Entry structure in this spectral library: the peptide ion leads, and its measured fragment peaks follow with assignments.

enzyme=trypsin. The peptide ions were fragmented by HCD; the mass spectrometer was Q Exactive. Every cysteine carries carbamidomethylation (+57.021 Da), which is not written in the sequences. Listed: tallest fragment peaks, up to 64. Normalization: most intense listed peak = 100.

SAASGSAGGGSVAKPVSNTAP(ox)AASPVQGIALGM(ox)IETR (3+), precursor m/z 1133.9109
256.1286 10 AP(ox)A internal
276.1662 11 y2
325.1481 9
343.1606 19 P(ox)AAS internal
405.2103 8 y3
514.2244 10 b7-H2O
570.2868 10 PVSNTA internal
658.3550 8 y6-CH4SO
665.3231 8 y5
698.3884 10
700.8814 37 y13^2
722.3494 51 y6
744.3995 13 y14^2
811.3998 8
820.4077 13 b20-H2O^2
829.4075 12 b20^2
835.4328 27 y7
842.4741 9 y8-CH4SO
853.4498 9
871.3854 13 b12-H2O
871.9579 70 y17^2
889.3995 10 b12
906.4701 55 y8
912.4379 13 b22-H2O^2
921.4518 9 b22^2
942.4272 10 b13-H2O
948.4657 8 b23-NH3^2
956.9694 8 b23^2
957.4688 11 b23^2 iso1
960.4394 13 b13
991.4837 9 b24-H2O^2
1000.4874 13 b24^2
1019.5569 13 y9
1022.0258 8
1022.5164 13
1027.4840 11
1053.5482 8
1076.5742 51 y10
1088.5349 16 b14
1121.8214 9
1128.2200 9
1156.6145 8
1191.5900 8
1204.6350 30 y11
1256.6593 9 a16
1284.6488 16 b16
1295.7148 9
1303.7070 9 y12
1336.7631 15 y13-CH4SO
1382.7655 9
1400.7551 100 y13
1406.7369 9
1434.7526 15 y30^2
1470.7622 12 y14-NH3
1487.7859 48 y14
1558.8186 15 y15
1586.7629 13 b19
1629.8491 9 y16
1657.8137 71 b20
1678.9172 11 y17-CH4SO
1742.9076 68 y17
1912.9390 14 b23
1999.9701 27 b24
2001.9285 8
Chance of being right: 90%

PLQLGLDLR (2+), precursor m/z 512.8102
71.0692 4
72.0815 27
74.0607 5
84.0450 11 imm Q-NH3
84.0813 5
86.0971 88 imm L/I
96.8186 12
101.0714 28 imm Q
102.0555 7
120.0810 74
127.0865 5
129.1025 15
130.0864 4
136.0752 7
143.1177 15 LG-CO internal
155.0816 7
158.0924 5 y1-NH3
169.1336 8
171.1130 4 LG internal
175.1188 28 y1
183.1492 100 a2
186.1229 4
191.1176 17
197.1292 7
201.1236 5
211.1440 49 b2
214.1550 6 LQ-CO internal
219.1133 9
233.1643 5
239.2119 8
242.1502 13 LQ internal
267.2064 5
288.2029 99 y2
312.1559 5
339.2027 50 b3
369.1739 9
383.1920 19
386.2013 4 y3-NH3
397.2079 5
398.7360 10 y7-H2O^2
403.2289 6 y3
452.2878 5 b4
458.2367 8
468.2800 4
484.3238 5
485.3269 5
504.2950 4 prec-NH3^2
509.2733 4
543.3239 18
571.3198 8
573.3348 50 y5
624.3775 4
657.3777 7
686.4189 44 y6
718.3840 4
725.4308 4
728.3462 5
737.4191 7 b7
796.4681 5 y7-H2O
797.4539 17 y7-NH3
804.4387 10
805.4461 13
814.4774 59 y7
927.5663 16 y8
Chance of being right: 99%